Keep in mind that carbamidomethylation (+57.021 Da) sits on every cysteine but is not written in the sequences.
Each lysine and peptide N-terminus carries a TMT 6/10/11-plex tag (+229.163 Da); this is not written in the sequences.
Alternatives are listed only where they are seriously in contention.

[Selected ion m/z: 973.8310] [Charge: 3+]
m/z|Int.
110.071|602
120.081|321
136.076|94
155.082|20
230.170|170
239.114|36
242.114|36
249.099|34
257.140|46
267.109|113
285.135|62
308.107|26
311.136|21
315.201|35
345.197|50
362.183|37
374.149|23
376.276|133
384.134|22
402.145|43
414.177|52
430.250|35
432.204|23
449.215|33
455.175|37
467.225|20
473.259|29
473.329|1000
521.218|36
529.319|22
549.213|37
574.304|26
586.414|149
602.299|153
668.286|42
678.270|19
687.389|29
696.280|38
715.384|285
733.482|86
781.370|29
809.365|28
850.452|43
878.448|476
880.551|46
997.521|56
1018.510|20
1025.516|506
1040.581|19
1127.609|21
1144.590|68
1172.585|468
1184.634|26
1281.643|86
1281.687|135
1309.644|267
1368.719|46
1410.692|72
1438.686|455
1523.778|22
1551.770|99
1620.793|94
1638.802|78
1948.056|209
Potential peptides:
1) DQELYFFHELSPGSCFFLPK: 99%
PTMs: only the fixed ones | Elemental formula: C133[13C]8H201N27[15N]2O36S | Precursor mass error: -0.2 ppm | Backbone bonds with an ion: 19 of 19 | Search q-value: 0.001 | Source protein: Threonine--tRNA ligase 1, cytoplasmic (TARS1, P26639) | Residues: 329-348 | Protein's organism: Homo sapiens | Precursor neutral mass: 2918.471 Da
Peaks accounted for: [(110.071, "immonium H"), (120.081, "immonium F"), (136.076, "immonium Y"), (155.082, "internal PG"), (230.170, "tag ion"), (239.114, "internal HE-CO"), (242.114, "internal SPG"), (249.099, "internal HE-H2O"), (257.140, "internal FH-CO"), (267.109, "internal HE"), (285.135, "internal FH"), (308.107, "internal CF"), (345.197, "b1+"), (376.276, "y1+"), (402.145, "internal PGSC"), (414.177, "internal FHE"), (432.204, "internal FFH"), (455.175, "internal CFF"), (467.225, "internal HELS"), (473.259, "b2+"), (473.329, "y2+"), (549.213, "internal PGSCF"), (574.304, "a3+"), (586.414, "y3+"), (602.299, "b3+"), (687.389, "a4+"), (696.280, "internal PGSCFF"), (715.384, "b4+"), (733.482, "y4+"), (850.452, "a5+"), (878.448, "b5+"), (880.551, "y5+"), (997.521, "a6+"), (1025.516, "b6+"), (1040.581, "y6+"), (1127.609, "y7+"), (1144.590, "a7+"), (1172.585, "b7+"), (1184.634, "y8+"), (1281.643, "a8+"), (1281.687, "y9+"), (1309.644, "b8+"), (1368.719, "y10+"), (1410.692, "a9+"), (1438.686, "b9+"), (1523.778, "a10+"), (1551.770, "b10+"), (1620.793, "b11-H2O+"), (1638.802, "b11+")]

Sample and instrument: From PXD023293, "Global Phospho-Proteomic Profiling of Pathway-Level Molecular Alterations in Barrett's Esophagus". The sample originates from Homo sapiens. Sample details: material: esophageal biopsy; multiplexed: Barrett's esophagus, paired adjacent normal and non-Barrett's control biopsies. Digested with trypsin. Instrument of acquisition: Q Exactive HF-X. Where isotope peaks gave a fragment's charge, it was converted to its singly charged m/z.